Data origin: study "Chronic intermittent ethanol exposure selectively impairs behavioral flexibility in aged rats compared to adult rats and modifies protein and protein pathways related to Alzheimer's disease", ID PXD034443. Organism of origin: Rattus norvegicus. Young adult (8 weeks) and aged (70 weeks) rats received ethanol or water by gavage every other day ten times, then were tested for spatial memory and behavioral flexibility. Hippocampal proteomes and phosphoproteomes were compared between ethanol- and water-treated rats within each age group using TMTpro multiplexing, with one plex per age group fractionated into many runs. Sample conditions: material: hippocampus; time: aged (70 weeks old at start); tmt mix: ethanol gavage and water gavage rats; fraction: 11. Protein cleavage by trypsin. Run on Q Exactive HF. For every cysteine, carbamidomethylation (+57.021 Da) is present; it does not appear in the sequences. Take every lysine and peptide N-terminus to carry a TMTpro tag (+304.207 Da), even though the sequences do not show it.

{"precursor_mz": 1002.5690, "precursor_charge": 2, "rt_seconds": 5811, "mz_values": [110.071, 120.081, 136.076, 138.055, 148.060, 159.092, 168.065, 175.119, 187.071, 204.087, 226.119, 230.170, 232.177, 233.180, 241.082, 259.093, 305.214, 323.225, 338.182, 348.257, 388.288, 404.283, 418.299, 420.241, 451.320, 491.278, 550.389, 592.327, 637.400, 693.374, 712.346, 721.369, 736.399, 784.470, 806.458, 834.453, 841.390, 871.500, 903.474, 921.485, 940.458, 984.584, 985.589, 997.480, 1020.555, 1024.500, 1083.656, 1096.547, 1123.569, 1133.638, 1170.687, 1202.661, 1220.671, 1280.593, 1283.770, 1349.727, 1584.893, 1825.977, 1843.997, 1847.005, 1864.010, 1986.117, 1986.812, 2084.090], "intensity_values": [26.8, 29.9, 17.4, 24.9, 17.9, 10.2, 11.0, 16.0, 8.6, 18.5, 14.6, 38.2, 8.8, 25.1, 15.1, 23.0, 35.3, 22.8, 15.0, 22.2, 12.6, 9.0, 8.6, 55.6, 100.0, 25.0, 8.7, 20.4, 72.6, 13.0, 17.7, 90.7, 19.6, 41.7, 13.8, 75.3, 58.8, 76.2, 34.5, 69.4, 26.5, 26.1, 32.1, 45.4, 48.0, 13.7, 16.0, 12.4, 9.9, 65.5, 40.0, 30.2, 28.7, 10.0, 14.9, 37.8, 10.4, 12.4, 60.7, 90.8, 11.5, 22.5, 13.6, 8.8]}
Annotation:
- 451.320: y1
- 637.400: y2
- 784.470: y3
- 871.500: y4
- 984.584: y5
- 1083.656: y6
- 1170.687: y7
- 1283.770: y8
- 1584.893: y11
- 420.241: b1
- 491.278: b2
- 592.327: b3
- 721.369: b4
- 834.453: b5
- 921.485: b6
- 1020.555: b7
- 1133.638: b8
- 1220.671: b9
- 903.474: b6-H2O
- 1202.661: b9-H2O
- 1349.727: b10-H2O
- 693.374: a4
- 806.458: a5
- 120.081: immonium F
- 159.092: immonium W
- 305.214: intact tag
- 985.589: y5 iso1
Peptide matches:
1. DATEISVLSFWK - 0.99
Elemental formula: C81[13C]14H148N16[15N]4O26 | Calculated monoisotopic mass: 2003.1225 Da | Precursor mass error: +0.5 ppm | Measured neutral mass: 2003.123 Da